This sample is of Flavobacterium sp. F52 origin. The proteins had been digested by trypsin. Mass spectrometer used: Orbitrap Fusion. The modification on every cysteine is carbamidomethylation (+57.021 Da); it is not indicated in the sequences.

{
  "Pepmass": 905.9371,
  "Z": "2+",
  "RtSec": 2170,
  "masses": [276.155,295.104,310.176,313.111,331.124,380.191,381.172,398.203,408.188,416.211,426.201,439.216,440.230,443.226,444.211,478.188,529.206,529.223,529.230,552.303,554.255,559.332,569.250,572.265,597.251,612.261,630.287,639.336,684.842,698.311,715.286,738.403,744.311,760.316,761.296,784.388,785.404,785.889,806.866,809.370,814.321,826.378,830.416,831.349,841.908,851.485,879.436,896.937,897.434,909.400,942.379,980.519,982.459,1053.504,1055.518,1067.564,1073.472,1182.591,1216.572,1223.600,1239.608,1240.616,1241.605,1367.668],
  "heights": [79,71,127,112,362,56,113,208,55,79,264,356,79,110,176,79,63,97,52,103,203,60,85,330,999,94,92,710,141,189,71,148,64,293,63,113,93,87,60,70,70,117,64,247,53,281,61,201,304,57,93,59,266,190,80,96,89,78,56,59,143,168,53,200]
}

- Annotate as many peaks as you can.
  - 276.155: y2
- 439.216: y3
- 552.303: y4
- 639.336: y5
- 738.403: y6
- 851.485: y7
- 980.519: y8
- 1067.564: y9
- 1182.591: y10
- 1239.608: y11
- 1367.668: y12
- 784.388: y14²⁺
- 331.124: b3
- 444.211: b4
- 572.265: b5
- 744.311: b7
- 831.349: b8
- 1073.472: b10
- 313.111: b3-H2O
- 426.201: b4-H2O
- 554.255: b5-H2O
- 612.261: b6-NH3
- 814.321: b8-NH3
- 942.379: b9-H2O
- 416.211: a4
- 896.937: prec-H2O²⁺
- 897.434: prec-NH3²⁺
- 443.226: int NSLQ
- 1240.616: y11+i

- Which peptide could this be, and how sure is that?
  ENSLQGDSELVSLYEK
Assignment confidence: very high, 99%

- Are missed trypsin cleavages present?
  None were missed.

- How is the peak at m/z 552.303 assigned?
  m/z 552.303 represents y4, namely the last 4 residues (LYEK), charge 1+.

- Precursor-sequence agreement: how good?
  Expected m/z 905.9389; deviation -2.0 ppm.

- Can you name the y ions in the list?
  y2, y3, y4, y5, y6, y7, y8, y9, y10, y11, y12 and y14.